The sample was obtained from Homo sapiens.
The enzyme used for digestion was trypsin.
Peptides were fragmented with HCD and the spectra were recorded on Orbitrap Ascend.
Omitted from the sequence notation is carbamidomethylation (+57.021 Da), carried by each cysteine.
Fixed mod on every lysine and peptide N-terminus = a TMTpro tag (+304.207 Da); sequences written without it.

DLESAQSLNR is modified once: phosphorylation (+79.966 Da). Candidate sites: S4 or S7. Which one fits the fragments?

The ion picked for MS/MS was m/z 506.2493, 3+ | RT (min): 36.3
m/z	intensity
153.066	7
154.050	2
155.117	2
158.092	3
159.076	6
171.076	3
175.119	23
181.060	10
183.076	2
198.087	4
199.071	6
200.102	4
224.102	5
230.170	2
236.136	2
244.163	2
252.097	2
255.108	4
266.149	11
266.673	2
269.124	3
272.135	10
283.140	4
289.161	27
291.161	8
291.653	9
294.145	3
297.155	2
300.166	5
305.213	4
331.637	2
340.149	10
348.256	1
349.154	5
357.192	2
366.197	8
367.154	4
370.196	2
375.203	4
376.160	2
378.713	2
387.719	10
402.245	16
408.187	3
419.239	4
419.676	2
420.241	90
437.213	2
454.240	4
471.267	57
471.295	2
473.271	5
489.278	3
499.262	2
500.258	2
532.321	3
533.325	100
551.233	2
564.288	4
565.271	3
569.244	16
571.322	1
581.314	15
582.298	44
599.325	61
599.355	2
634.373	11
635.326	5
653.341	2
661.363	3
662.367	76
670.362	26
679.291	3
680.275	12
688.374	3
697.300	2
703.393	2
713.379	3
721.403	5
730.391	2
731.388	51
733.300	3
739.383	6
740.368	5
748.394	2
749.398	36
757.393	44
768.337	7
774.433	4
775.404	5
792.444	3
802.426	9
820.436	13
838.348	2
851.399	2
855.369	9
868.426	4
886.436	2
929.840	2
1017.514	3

The modification must be on S7, not on S4, to fit y4 at 569.244, b4 at 749.398 and b5 at 820.436. The modification is on S7: DLESAQS[Phospho]LNR.

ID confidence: very high
Annotation:
- 175.119: y1
- 289.161: y2
- 402.245: y3
- 569.244: y4
- 697.300: y5
- 349.154: y5²⁺
- 768.337: y6
- 855.369: y7
- 420.241: b1
- 533.325: b2
- 662.367: b3
- 749.398: b4
- 820.436: b5
- 158.092: y1-NH3
- 272.135: y2-NH3
- 471.267: y4-H3PO4
- 551.233: y4-H2O
- 236.136: y4-H3PO4²⁺
- 599.325: y5-H3PO4
- 679.291: y5-H2O
- 680.275: y5-NH3
- 300.166: y5-H3PO4²⁺
- 340.149: y5-H2O²⁺
- 670.362: y6-H3PO4
- 376.160: y6-NH3²⁺
- 757.393: y7-H3PO4
- 838.348: y7-NH3
- 419.676: y7-NH3²⁺
- 886.436: y8-H3PO4
- 731.388: b4-H2O
- 802.426: b5-H2O
- 1017.514: b7-H3PO4
- 634.373: a3
- 721.403: a4
- 792.444: a5
- 159.076: internal SA
- 200.102: internal AQ
- 305.213: intact tag